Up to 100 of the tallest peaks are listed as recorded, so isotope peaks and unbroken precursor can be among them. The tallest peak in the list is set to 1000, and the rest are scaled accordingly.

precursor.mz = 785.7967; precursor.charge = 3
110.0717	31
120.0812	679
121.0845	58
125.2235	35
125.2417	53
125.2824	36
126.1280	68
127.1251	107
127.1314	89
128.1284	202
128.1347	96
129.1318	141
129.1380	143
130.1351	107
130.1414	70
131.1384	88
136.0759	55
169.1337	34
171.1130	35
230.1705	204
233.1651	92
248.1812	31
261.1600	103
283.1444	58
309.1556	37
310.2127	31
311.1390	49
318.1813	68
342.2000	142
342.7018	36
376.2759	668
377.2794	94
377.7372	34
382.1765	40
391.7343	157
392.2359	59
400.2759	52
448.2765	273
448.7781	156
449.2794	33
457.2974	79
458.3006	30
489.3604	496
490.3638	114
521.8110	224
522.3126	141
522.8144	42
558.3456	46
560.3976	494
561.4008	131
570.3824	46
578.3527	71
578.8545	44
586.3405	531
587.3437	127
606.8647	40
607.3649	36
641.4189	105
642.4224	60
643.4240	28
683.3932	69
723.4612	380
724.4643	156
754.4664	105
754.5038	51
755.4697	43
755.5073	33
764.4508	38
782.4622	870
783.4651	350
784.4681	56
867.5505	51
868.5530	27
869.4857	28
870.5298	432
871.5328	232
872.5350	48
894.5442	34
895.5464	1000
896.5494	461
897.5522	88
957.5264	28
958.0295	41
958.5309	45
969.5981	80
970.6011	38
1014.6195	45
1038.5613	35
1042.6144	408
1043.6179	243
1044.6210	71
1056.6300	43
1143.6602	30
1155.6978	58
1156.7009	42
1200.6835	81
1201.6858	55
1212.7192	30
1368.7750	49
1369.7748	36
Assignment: [TMT6plex]-GIGEPVLFLGSSVFYAIK[TMT6plex]
Confidence: very strong, 99%
Close rivals: -
Modified residues: a TMT 6/10/11-plex tag on the N-terminus and a TMT 6/10/11-plex tag on K18 | Chemical formula: C108[13C]8H181N21[15N]2O28 | Monoisotopic mass: 2354.3656 Da | Mass error: +1.2 ppm | Matched intensity: 83% | Neutral mass: 2354.368 Da | Order not shown by the fragments: G1-I2
Assignments: y1 = 376.28, y2 = 489.36, y3 = 560.40, y4 = 723.46, y5 = 870.53, y6 = 969.60, y7 = 1056.63, y8 = 1143.66, y9 = 1200.68, b2 = 400.28, b3 = 457.30, b4 = 586.34, b5 = 683.39, b6 = 782.46, b7 = 895.55, b8 = 1042.61, b9 = 1155.70, b10 = 1212.72, b6-H2O = 764.45, b12-H2O = 1368.78, a4 = 558.35, a6 = 754.47, a7 = 867.55, a8 = 1014.62, internal IG = 171.11, internal LF-CO = 233.17, internal LF = 261.16, internal FY-CO = 283.14, internal PVL = 310.21, internal FY = 311.14, internal FLG = 318.18, internal FYA = 382.18, imm F = 120.08, imm Y = 136.08, cleaved tag = 230.17, reporter ion = 126.13, reporter ion = 127.13, reporter ion = 127.13, reporter ion = 128.13, reporter ion = 128.13, reporter ion = 129.13, reporter ion = 129.14, reporter ion = 130.14, reporter ion = 130.14, reporter ion = 131.14, imm F isotope = 121.08, y1 isotope = 377.28, b3 isotope = 458.30, y2 isotope = 490.36, y3 isotope = 561.40, b4 isotope = 587.34, y4 isotope = 724.46, a6 isotope = 755.47, b6 isotope = 783.47, b6 2nd isotope = 784.47, a7 isotope = 868.55, y5 isotope = 871.53, y5 2nd isotope = 872.54, b7 isotope = 896.55, b7 2nd isotope = 897.55, y6 isotope = 970.60, b8 isotope = 1043.62, b8 2nd isotope = 1044.62, b9 isotope = 1156.70, y9 isotope = 1201.69, b12-H2O isotope = 1369.77

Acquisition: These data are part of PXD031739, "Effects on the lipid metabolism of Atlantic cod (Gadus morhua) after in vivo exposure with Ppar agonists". Source organism: Gadus morhua. Conditions of this sample: material: liver. Protease for the digest: trypsin. The instrument was Q Exactive, and the fragmentation method was HCD.